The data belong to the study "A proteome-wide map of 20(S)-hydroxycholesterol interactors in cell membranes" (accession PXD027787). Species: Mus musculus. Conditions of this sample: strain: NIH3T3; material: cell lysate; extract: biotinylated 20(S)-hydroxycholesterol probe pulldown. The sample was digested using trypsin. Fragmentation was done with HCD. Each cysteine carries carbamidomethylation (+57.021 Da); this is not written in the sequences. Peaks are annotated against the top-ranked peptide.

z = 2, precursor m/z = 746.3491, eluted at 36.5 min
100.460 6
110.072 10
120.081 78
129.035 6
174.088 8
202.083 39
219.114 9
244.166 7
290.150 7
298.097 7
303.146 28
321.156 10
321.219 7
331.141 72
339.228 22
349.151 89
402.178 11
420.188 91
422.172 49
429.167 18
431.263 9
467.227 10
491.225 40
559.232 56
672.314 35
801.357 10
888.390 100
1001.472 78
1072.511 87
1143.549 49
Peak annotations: 110.072 imm. H | 120.081 imm. F | 298.097 internal HC | 402.178 b4-18 | 420.188 b4 | 422.172 y3 | 467.227 internal SELH | 491.225 b5 | 559.232 y4 | 672.314 y5 | 801.357 y6 | 888.390 y7 | 1001.472 y8 | 1072.511 y9
Candidate sequences: {"GTFNALSELHCDK": "60%", "GTFANLSELHCDK": "15%"}
The peaks leave doubt about the order of one residue pair.
Precursor neutral mass: 1490.684 Da